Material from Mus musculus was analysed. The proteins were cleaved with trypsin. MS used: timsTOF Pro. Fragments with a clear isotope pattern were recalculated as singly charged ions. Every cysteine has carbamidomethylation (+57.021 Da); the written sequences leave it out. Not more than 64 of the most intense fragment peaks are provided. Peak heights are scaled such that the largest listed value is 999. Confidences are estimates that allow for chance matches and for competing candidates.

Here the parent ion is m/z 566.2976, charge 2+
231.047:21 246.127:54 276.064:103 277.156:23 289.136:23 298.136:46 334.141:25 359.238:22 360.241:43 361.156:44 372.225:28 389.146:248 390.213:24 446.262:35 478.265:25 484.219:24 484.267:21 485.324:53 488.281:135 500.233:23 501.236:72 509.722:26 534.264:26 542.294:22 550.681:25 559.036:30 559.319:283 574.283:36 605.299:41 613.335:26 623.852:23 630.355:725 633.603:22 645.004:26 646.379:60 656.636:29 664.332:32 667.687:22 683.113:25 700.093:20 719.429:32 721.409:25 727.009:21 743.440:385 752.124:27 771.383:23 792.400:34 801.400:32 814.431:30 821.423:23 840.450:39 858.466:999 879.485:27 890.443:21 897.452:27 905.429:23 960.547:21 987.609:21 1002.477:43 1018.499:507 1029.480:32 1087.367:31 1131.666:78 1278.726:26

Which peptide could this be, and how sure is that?
1) ICDIAAELAR, 99%

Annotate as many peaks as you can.
- 246.127: a2
- 276.064: CD internal
- 359.238: y3
- 361.156: a3
- 372.225: y7++
- 389.146: b3
- 484.219: b4-H2O
- 488.281: y4
- 501.236: y9-NH3++
- 542.294: y5-NH3
- 559.319: y5
- 613.335: y6-NH3
- 630.355: y6
- 743.440: y7
- 840.450: y8-H2O
- 858.466: y8
- 1018.499: y9

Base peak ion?
The signal at m/z 858.466 corresponds to y8, namely the last 8 residues (DIAAELAR), charge 1+.